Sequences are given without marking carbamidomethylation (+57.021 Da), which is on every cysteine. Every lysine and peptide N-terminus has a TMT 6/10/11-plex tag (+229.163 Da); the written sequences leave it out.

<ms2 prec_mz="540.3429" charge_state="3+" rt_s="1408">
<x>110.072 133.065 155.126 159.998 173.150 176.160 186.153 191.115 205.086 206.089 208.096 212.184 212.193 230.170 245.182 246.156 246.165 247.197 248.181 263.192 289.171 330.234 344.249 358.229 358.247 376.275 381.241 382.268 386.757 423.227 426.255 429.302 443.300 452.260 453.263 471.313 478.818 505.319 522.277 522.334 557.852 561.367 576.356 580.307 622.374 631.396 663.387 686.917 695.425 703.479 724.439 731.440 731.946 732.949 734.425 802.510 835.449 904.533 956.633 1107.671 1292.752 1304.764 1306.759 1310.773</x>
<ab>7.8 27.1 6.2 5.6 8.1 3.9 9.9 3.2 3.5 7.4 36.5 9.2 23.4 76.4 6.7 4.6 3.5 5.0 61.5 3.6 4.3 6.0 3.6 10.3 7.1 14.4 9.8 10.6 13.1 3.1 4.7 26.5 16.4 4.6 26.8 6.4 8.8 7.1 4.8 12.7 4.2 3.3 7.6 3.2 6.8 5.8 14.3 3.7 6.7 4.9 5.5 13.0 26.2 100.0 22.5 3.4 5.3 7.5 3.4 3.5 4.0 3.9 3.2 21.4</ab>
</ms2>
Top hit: QKGIASAEK, probability 0.99
Molecular formula: C63[13C]12H130N15[15N]3O20 | Precursor mass error: +2.9 ppm | Matched intensity: 31% | Backbone bonds with an ion: 8 of 8 | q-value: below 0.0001 | Precursor neutral mass: 1618.007 Da
Matched peaks: y1 = 376.275, y2 = 505.319, y3 = 576.356, y4 = 663.387, y5 = 734.425, y7 = 904.533, y8^2 = 631.396, b1 = 358.229, b2^2 = 358.247, b3^2 = 386.757, b4^2 = 443.300, b5 = 956.633, b5^2 = 478.818, b6^2 = 522.334, b7^2 = 557.852, b8^2 = 622.374, a1 = 330.234, intact tag = 230.170

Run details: The sample was prepared from Synechococcus elongatus PCC 7942 = FACHB-805. Sample conditions: strain: PCC 7942; method: TMT labelling, nanoLC-MS/MS Q Exactive HF-X, HCD DDA; mixed conditions: uninduced, 2 h induced, 4 h induced degron system (3 replicates each). Digestion was done with trypsin.